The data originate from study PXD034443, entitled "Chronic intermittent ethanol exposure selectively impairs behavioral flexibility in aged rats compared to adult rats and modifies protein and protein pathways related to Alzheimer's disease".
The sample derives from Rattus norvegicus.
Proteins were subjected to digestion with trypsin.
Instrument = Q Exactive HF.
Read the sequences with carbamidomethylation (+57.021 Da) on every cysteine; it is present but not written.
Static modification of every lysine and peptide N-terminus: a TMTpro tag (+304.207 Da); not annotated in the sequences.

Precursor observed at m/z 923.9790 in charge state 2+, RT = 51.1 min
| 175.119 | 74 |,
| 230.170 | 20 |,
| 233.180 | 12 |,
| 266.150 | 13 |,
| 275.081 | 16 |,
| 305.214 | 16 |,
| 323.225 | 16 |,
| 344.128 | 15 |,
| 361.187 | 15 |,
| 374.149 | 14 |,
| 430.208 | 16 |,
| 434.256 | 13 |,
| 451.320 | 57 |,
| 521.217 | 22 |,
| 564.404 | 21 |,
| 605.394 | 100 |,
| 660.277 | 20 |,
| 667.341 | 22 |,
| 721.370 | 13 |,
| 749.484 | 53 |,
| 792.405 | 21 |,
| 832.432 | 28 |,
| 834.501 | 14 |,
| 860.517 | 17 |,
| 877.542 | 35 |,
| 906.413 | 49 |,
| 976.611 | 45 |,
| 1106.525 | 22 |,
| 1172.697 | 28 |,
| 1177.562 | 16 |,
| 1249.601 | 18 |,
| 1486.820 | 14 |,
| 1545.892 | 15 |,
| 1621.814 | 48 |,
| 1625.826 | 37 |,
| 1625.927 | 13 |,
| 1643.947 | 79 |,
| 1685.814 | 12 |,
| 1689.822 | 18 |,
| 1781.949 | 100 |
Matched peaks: y3-CH4SO at 605.394; y1 at 451.320; b5 at 792.405; b9 at 1249.601; whole tag at 305.214; b4 at 721.370; b1 at 434.256
Assignment: EGTEAWEAAM[Oxidation]K
ID confidence: 90%
Other candidates: -
Modified residues: oxidation on M10 | Molecular formula: C68[13C]14H129N15[15N]4O26S | Backbone bonds with an ion: 5 of 10 | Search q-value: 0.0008 | Residues the ladder does not order: G2-E4, W6-A9